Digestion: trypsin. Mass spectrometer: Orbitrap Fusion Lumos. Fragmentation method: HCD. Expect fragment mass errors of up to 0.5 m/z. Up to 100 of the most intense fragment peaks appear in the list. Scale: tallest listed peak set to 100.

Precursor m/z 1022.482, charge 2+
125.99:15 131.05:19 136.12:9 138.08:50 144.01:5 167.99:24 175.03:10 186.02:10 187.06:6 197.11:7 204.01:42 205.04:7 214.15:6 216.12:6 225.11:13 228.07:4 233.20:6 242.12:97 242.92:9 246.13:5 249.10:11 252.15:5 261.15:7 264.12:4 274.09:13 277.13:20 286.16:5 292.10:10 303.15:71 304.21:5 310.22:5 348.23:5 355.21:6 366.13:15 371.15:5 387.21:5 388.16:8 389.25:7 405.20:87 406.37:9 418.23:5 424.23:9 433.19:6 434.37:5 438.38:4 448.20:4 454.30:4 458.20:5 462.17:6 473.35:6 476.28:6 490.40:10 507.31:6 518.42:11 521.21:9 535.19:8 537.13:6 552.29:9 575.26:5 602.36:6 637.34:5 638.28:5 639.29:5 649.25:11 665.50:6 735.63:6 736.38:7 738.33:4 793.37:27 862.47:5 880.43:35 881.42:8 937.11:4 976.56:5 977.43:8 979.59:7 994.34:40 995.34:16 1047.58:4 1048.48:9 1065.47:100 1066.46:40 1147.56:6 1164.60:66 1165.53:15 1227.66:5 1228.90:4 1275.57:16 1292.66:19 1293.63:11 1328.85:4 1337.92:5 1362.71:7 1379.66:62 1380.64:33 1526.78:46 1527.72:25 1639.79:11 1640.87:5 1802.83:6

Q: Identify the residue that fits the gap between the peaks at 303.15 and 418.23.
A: The peaks are 115.08 apart, matching aspartate (D) with residue mass 115.03.

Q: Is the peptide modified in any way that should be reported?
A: No, none.

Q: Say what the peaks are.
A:
m/z 175.03: y1 +R
m/z 303.15: y2 +Q
m/z 418.23: y3 +D
m/z 521.21: y4 +C
m/z 649.25: y5 +Q
m/z 736.38: y6 +S
m/z 793.37: y7 +G
m/z 994.34: y9 +NS
m/z 1065.47: y10 +A
m/z 1292.66: y12 +QV
m/z 1379.66: y13 +S
m/z 1526.78: y14 +F
m/z 1639.79: y15 +L
m/z 1802.83: y16 +Y
m/z 242.12: b2 +LQ
m/z 405.20: b3 +Y
m/z 518.42: b4 +L
m/z 665.50: b5 +F
m/z 979.59: b8 +SQV
m/z 286.16: y2-NH3
m/z 976.56: y9-H2O
m/z 977.43: y9-NH3
m/z 1047.58: y10-H2O
m/z 1048.48: y10-NH3
m/z 1275.57: y12-NH3
m/z 1362.71: y13-NH3
m/z 225.11: b2-NH3
m/z 387.21: b3-H2O
m/z 388.16: b3-NH3
m/z 214.15: a2
m/z 490.40: a4
m/z 637.34: a5
m/z 880.43: y8 or b7
m/z 1164.60: y11 or b10
m/z 136.12: imm(Y)
m/z 406.37: b3 isotope
m/z 995.34: y9 isotope
m/z 1066.46: y10 isotope
m/z 1293.63: y12 isotope
m/z 1380.64: y13 isotope
m/z 1527.72: y14 isotope
m/z 1640.87: y15 isotope

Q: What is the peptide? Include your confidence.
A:
  LQYLFSQVANSGSQCDQR (0.99)

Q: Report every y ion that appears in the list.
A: y1, y2, y3, y4, y5, y6, y7, y9, y10, y12, y13, y14, y15 and y16.

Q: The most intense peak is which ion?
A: m/z 1065.47 is y10: the last 10 residues (ANSGSQCDQR), charge 1+.

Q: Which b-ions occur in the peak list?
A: b2, b3, b4, b5 and b8.

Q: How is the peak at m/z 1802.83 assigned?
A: Ion y16 is the peak at m/z 1802.83: the last 16 residues (YLFSQVANSGSQCDQR), charge 1+.